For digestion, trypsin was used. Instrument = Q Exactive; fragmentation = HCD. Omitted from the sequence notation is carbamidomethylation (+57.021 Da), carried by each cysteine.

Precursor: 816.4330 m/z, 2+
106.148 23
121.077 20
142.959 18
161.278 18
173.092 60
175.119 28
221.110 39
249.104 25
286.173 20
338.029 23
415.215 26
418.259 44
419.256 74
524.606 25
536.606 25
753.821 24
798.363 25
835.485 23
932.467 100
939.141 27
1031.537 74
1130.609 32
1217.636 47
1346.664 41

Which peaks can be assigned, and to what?
y8	932.467
y9	1031.537
b2	173.092
y11	1217.636
y12	1346.664
y10	1130.609
y1	175.119
b4	415.215
b3	286.173

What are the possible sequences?
  TALESVVSADEELIR: very high